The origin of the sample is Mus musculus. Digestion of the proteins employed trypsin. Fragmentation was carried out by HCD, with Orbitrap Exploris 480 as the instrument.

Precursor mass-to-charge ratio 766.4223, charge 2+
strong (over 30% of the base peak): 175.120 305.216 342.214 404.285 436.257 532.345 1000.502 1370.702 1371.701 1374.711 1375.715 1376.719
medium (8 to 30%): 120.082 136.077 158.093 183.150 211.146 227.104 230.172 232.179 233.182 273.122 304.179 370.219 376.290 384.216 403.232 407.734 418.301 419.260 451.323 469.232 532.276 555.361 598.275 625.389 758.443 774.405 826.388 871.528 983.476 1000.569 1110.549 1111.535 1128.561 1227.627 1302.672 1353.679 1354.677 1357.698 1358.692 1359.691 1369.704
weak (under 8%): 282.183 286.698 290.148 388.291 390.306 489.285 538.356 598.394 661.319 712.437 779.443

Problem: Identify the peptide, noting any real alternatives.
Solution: (+304.21)-VQPEIEELDR - 99%

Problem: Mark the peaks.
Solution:
y1: 175.120
y2: 290.148
y3: 403.232
y4: 532.276
y5: 661.319
y6: 774.405
y8: 1000.502
y9: 1128.561
b1: 404.285
b2: 532.345
b4: 758.443
b5: 871.528
b6: 1000.569
y1-NH3: 158.093
y2-NH3: 273.122
y8-NH3: 983.476
y9-H2O: 1110.549
y9-NH3: 1111.535
a1: 376.290
int. PEIE: 469.232
int. PEIEE: 598.275
tag ion: 305.216

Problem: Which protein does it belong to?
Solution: Synaptotagmin-5 (Syt5, Q9R0N5), residues 85 to 94.

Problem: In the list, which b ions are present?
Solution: b1, b2, b4, b5 and b6.

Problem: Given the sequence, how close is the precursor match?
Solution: Expected m/z 766.4180; deviation +5.6 ppm.